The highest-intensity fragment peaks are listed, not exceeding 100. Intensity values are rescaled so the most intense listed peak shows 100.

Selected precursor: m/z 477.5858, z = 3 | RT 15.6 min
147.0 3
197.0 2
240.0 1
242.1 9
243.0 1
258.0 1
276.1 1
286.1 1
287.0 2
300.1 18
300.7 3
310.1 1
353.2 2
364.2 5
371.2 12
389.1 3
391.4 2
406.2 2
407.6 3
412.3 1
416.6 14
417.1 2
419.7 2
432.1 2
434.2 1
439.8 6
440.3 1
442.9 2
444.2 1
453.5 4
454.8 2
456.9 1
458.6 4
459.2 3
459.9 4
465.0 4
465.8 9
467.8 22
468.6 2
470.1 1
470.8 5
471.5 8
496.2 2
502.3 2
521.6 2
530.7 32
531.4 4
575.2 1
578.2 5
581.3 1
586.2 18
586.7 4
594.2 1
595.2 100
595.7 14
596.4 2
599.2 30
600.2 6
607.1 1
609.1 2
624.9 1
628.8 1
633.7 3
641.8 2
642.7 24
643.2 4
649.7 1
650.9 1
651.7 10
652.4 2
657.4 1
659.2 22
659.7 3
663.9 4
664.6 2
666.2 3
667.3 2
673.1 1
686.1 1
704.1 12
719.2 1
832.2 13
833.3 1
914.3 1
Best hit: NQELLQSQLTEK
Est. probability: 35%
Alternative assignments: EDLLQQMLERR (20%); something unlisted (45%)
More than one peptide fits the precursor and some of the fragments.
Observed mass: 1429.736 Da
Peak assignments, assuming the first:
- y(1), 147.0
- b(8)++, 471.5
- y(9)++, 530.7
- y(10)-H2O++ or y(10)-NH3++, 586.2
- y(10)++, 595.2
- b(11)++, 642.7
- y(11)++, 659.2

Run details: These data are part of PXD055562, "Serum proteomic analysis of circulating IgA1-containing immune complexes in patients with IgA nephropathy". The sample material stems from Homo sapiens. The protein sample was treated with trypsin for digestion. Instrument of acquisition: LTQ Orbitrap Velos. The fragment scans are low resolution (about ±0.5 m/z).